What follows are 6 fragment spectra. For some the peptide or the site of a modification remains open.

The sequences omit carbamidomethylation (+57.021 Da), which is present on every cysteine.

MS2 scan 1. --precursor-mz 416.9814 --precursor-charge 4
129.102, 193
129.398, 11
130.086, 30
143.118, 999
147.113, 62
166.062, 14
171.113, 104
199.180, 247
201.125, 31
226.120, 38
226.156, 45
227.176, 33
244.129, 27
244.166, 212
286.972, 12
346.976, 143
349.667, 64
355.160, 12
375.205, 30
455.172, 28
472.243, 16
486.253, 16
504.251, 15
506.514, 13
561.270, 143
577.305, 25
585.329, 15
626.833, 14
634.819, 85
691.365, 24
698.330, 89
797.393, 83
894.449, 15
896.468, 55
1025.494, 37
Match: GIILDKEVVHGEMPK (firm, 99%)
Chemical formula: C74H125N19O22S
Calculated mass: 1663.8967 Da
Matched intensity: 88%
Bond coverage: 12 of 14
Protein match: Archaeal thermosome subunit (ths2, A0A060HGQ0)
Position in protein: 225-239
Assignments:
* 147.11 = y1+ +K
* 244.17 = y2+ +P
* 375.21 = y3+ +M
* 504.25 = y4+ +E
* 561.27 = y5+ +G
* 698.33 = y6+ +H
* 349.67 = y6++
* 797.39 = y7+ +V
* 896.47 = y8+ +V
* 577.31 = y10++ +KE
* 634.82 = y11++ +D
* 691.37 = y12++ +L
* 171.11 = b2+ +GI
* 129.10 = y1-H2O+
* 130.09 = y1-NH3+
* 226.16 = y2-H2O+
* 143.12 = a2+
* 199.18 = internal-II-CO
* 227.18 = internal-II
* 244.13 = internal-DK
* 455.17 = internal-HGEM
* 472.24 = internal-DKEV
* 486.25 = internal-LDKE

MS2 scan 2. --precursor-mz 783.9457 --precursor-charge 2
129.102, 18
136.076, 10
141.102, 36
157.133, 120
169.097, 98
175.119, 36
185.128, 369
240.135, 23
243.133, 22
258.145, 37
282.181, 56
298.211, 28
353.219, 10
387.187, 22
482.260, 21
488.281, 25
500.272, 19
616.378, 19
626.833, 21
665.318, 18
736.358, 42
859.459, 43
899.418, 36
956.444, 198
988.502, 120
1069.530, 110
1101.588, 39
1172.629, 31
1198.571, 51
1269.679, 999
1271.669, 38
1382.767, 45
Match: ALLPAIENEKALER (firm, 99%)
Chemical formula: C69H119N19O22
Calculated mass: 1565.8777 Da
Matched intensity: 79%
Bond coverage: 9 of 13
Protein match: phenylalanine--tRNA ligase (pheS, A0A060HBR9)
Position in protein: 195-208
Assignments:
* 175.12 = y1+ +R
* 488.28 = y4+ +ALE
* 616.38 = y5+ +K
* 859.46 = y7+ +NE
* 988.50 = y8+ +E
* 1101.59 = y9+ +I
* 1172.63 = y10+ +A
* 1269.68 = y11+ +P
* 1382.77 = y12+ +L
* 185.13 = b2+ +AL
* 298.21 = b3+ +L
* 626.83 = y11-NH3++
* 157.13 = a2+
* 141.10 = internal-PA-CO
* 169.10 = internal-PA
* 240.14 = internal-EK-H2O
* 243.13 = internal-IE
* 258.15 = internal-EK
* 282.18 = internal-LPA

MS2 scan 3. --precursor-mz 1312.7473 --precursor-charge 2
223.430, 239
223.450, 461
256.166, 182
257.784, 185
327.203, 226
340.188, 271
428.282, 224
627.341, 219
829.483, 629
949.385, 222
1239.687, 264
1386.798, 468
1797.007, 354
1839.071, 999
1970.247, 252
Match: IAAAVWSSPQKVPSFLLPLEIVMK (good, 90%)
Chemical formula: C125H202N28O31S
Calculated mass: 2623.4812 Da
Matched intensity: 58%
Bond coverage: 6 of 23
Protein match: Putative methyltransferase type 11 (NVIE_027650, A0A060HUD7)
Position in protein: 76-99
Assignments:
* 829.48 = y7+
* 1386.80 = y12+
* 1839.07 = y16+
* 256.17 = b3+ +IAA
* 327.20 = b4+ +A
* 1239.69 = b23++
* 340.19 = internal-PLE

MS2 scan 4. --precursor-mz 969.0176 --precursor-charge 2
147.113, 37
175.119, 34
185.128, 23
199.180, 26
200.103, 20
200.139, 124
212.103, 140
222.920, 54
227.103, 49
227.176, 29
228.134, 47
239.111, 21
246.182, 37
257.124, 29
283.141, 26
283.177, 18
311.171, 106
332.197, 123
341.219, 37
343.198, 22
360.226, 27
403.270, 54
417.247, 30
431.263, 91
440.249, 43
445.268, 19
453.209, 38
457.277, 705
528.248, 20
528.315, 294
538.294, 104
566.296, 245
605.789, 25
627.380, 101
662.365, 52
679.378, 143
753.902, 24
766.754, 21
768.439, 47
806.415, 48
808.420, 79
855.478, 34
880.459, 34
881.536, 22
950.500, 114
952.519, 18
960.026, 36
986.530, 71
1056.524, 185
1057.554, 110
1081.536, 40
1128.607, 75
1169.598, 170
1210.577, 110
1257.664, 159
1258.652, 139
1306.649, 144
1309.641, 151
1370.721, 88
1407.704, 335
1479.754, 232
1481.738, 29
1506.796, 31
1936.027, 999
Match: IAFVVTHLSYGSPGSFVR (firm, 99%)
Chemical formula: C91H137N23O24
Calculated mass: 1936.0207 Da
Matched intensity: 24%
Bond coverage: 10 of 17
Protein match: Glycosyltransferase subfamily 4-like N-terminal domain-containing protein (NVIE_021710, A0A060HSK7)
Position in protein: 3-20
Assignments:
* 175.12 = y1+ +R
* 662.37 = y6+
* 806.42 = y8+ +GS
* 1056.52 = y10+ +SY
* 1169.60 = y11+ +L
* 1306.65 = y12+ +H
* 1407.70 = y13+ +T
* 1506.80 = y14+ +V
* 753.90 = y14++
* 185.13 = b2+ +IA
* 332.20 = b3+ +F
* 431.26 = b4+ +V
* 768.44 = b7+ +VTH
* 881.54 = b8+ +L
* 1257.66 = b12-H2O+
* 403.27 = a4+
* 960.03 = prec-H2O++
Another precursor seems to contribute: ILSDHIEAAMEVVAPNVK [z=2] - y1+ 147.11, b2+ 227.18, y2+ 246.18, y3+ 360.23, y4+ 457.28, y5+ 528.32, b5+ 566.30, y6+ 627.38, b6+ 679.38, b7+ 808.42, b9+ 950.50, y9+ 986.53, b10+ 1081.54, y11+ 1128.61, b11+ 1210.58, b12+ 1309.64, b14+ 1479.75

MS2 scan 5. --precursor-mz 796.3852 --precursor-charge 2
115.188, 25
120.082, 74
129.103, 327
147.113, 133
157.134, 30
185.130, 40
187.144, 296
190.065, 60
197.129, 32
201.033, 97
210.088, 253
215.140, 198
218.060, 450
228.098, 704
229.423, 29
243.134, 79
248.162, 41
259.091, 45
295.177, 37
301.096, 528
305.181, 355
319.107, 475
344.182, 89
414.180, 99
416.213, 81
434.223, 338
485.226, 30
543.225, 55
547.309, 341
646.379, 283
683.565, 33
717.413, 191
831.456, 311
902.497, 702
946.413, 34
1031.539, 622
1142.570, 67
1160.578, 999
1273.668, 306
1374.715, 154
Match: GCTLEEANAVLEGTK (firm, 99%)
Chemical formula: C65H110N18O26S
Calculated mass: 1590.7559 Da
Matched intensity: 85%
Bond coverage: 13 of 14
Protein match: Multifunctional fusion protein (rpoA, A0A060HJ87)
Position in protein: 1101-1115
Assignments:
* 147.11 = y1+ +K
* 248.16 = y2+ +T
* 305.18 = y3+ +G
* 434.22 = y4+ +E
* 547.31 = y5+ +L
* 646.38 = y6+ +V
* 717.41 = y7+ +A
* 831.46 = y8+ +N
* 902.50 = y9+ +A
* 1031.54 = y10+ +E
* 1160.58 = y11+ +E
* 1273.67 = y12+ +L
* 1374.72 = y13+ +T
* 218.06 = b2+ +GC
* 319.11 = b3+ +T
* 129.10 = y1-H2O+
* 416.21 = y4-H2O+
* 1142.57 = y11-H2O+
* 301.10 = b3-H2O+
* 414.18 = b4-H2O+
* 543.23 = b5-H2O+
* 190.07 = a2+
* 187.14 = internal-TL-CO
* 197.13 = internal-TL-H2O
* 215.14 = internal-TL
* 243.13 = internal-LE
* 259.09 = internal-EE
* 344.18 = internal-TLE

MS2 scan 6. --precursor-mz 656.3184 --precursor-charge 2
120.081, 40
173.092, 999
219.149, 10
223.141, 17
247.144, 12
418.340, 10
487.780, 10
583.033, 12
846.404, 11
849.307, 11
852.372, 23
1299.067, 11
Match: FVFTMDEVGIPG (tentative, 60%)
Assignments:
* 173.09 = y2+ +PG
* 247.14 = b2+ +FV
* 852.37 = b7-H2O+
* 219.15 = a2+
* 120.08 = immonium F

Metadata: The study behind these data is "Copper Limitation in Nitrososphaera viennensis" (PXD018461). This one is from Nitrososphaera viennensis EN76. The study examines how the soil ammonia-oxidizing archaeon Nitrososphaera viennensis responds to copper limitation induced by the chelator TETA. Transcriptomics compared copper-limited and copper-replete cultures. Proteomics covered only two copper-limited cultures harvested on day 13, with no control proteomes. The peptides result from digestion with trypsin. The mass spectrometer used for acquisition was Q Exactive Plus. The software merged each recognised isotope cluster into one peak at charge 1.